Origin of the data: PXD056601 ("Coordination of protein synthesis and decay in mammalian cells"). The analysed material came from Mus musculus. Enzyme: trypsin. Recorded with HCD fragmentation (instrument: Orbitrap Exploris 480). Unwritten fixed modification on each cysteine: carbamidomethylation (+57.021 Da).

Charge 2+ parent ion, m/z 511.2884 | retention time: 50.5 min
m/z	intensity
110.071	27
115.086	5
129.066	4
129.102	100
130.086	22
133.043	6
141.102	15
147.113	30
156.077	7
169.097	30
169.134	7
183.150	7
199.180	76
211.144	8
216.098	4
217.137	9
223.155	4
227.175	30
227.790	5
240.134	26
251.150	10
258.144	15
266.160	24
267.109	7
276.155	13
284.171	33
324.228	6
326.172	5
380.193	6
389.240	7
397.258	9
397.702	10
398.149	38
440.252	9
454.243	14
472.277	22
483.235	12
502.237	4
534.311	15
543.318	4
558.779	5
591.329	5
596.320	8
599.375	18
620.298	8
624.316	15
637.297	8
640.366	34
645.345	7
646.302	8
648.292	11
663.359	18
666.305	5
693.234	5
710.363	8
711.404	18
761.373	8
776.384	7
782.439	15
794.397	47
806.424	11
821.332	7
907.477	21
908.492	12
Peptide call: AAPAAPAPVEK
Match confidence: 99%
Mods: none | Precursor error: +1.8 ppm | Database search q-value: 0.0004 | Protein match: Histone H1.3 (H1-3, P43277) | Residues: 7-17 | Taxon: Mus musculus | Termini: one end was not made by the enzyme | Order not shown by the fragments: P8-V9
Fragment annotation:
147.113: y1 +K
276.155: y2 +E
472.277: y4 +PV
543.318: y5 +A
640.366: y6 +P
711.404: y7 +A
782.439: y8 +A
440.252: y9²⁺ +P
240.134: b3 +AAP
129.102: y1-H2O
130.086: y1-NH3
258.144: y2-H2O
115.086: a2
326.172: PVE internal
Apparently also in the isolation window: ILMEHIHK/2 at m/z 510.79, with b2 227.175, y2 284.171, y3 397.258, y4 534.311, b5 624.316, y5 663.359, y6 794.397, y7 907.477